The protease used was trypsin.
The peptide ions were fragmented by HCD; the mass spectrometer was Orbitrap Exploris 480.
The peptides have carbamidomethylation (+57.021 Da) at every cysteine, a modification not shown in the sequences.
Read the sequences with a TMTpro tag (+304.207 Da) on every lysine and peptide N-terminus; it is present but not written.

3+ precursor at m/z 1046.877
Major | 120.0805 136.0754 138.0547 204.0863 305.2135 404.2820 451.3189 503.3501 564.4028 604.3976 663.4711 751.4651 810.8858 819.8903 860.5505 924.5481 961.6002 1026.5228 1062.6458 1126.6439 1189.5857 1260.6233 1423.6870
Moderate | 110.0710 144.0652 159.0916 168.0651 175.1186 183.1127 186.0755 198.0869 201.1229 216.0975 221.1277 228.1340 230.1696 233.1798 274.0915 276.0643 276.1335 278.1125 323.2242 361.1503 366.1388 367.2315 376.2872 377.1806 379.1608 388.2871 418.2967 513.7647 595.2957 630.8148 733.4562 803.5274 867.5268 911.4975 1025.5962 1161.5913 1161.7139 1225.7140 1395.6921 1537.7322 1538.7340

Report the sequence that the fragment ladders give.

The precursor at m/z 1046.877 with charge 3+ has a neutral mass of 3137.609 Da.

Beginning at water plus a proton (19.018), read the y ions from the C-terminus:
y1 451.3189: +432.3011 = K(+304.21)
y2 564.4028: +113.0839 = L/I
y3 663.4711: +99.0683 = V
y5 867.5268: +204.0557 = possibly G + M(+15.99)
y6 924.5481: +57.0213 = G
y7 1025.5962: +101.0481 = T
y8 1126.6439: +101.0477 = T
y9 1225.7140: +99.0701 = V
Step from the last y ion to MH+: 1912.90 = residues left unassigned

b ladder, starting at 1.007 for a proton, read from the N-terminus:
b1 404.2820: +403.2747 = V with the terminal +304.21
b2 503.3501: +99.0681 = V
b3 604.3976: +101.0475 = T
b4 751.4651: +147.0675 = F
b5 911.4975: +160.0324 = C(+57.02)
b6 1026.5228: +115.0253 = D
b7 1189.5857: +163.0629 = Y
b8 1260.6233: +71.0376 = A
b9 1423.6870: +163.0637 = Y
b10 1537.7322: +114.0452 = N

Given the precursor mass, the b ion at 1537.7322 and the y ion at 1225.7140 break bonds that are 376.18 apart: residues left unassigned

Together the steps give VVTFCDYAYN<376.18>VTTG<204.0557>VLK, with each open stretch written as its mass. L stands for leucine or isoleucine, which have the same mass.

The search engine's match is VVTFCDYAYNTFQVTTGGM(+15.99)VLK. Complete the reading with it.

376.18 Da is TFQ, whose residues add up to 376.175.
204.0557 Da is GM(+15.99), whose residues add up to 204.057.
The whole peptide comes to 3137.606 Da, against 3137.609 measured.

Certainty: 0.99
Explained peaks:
imm(F): 120.0805
imm(Y): 136.0754
int(VT-H2O): 183.1127
int(NT-H2O): 198.0869
int(VT): 201.1229
int(NT): 216.0975
int(QV): 228.1340
int(CD): 276.0643
int(FQ): 276.1335
int(YN): 278.1125
whole tag: 305.2135
int(GGM(+15.99)V): 361.1503
a1: 376.2872
int(TFQ): 377.1806
int(YNT): 379.1608
b1: 404.2820
y1: 451.3189
b2: 503.3501
y2: 564.4028
b3: 604.3976
y3: 663.4711
b4-H2O: 733.4562
b4: 751.4651
y5-CH4SO: 803.5274
y6-CH4SO: 860.5505
y5: 867.5268
b5: 911.4975
y6: 924.5481
y7-CH4SO: 961.6002
y7: 1025.5962
b6: 1026.5228
y8-CH4SO: 1062.6458
y8: 1126.6439
a7: 1161.5913
y9-CH4SO: 1161.7139
b7: 1189.5857
y9: 1225.7140
b8: 1260.6233
a9: 1395.6921
b9: 1423.6870
b10: 1537.7322
b10 isotope: 1538.7340